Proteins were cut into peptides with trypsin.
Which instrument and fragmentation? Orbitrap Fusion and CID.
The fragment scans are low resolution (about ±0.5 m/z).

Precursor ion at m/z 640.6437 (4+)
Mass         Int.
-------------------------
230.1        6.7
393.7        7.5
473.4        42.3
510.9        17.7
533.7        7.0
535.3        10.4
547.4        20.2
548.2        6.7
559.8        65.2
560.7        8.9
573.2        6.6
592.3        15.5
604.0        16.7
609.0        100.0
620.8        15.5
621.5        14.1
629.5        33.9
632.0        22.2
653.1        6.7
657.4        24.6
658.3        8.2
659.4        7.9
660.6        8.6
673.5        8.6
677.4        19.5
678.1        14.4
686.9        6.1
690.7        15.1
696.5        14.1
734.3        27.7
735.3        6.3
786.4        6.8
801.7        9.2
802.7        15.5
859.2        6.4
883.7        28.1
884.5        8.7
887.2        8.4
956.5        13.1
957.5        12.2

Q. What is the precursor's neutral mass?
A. Using (m/z − 1.00728) × 4, the mass is 2558.546 Da.

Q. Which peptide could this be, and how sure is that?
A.
1. (tmt)-SPQDEGLHLLK(tmt)PLSIPK(tmt) [confident, 99%]

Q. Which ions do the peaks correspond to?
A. y2 = 473.4, y4 = 673.5, y6 = 883.7, y8++ = 677.4, y9++ = 734.3, y10++ = 802.7, y11++ = 859.2, y11+++ = 573.2, b4 = 657.4, b7 = 956.5, b8++ = 547.4, b9++ = 604.0, b10++ = 660.6, b11+++ = 559.8, b15+++ = 696.5, y12+++ or b12+++ = 592.3, b4 isotope = 658.3, y6 isotope = 884.5

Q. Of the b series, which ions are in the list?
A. b4, b7, b8, b9, b10, b11 and b15.

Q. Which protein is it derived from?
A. [F-actin]-monooxygenase MICAL3 (MICAL3, Q7RTP6), residues 1371 to 1387.

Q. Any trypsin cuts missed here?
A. Zero missed sites.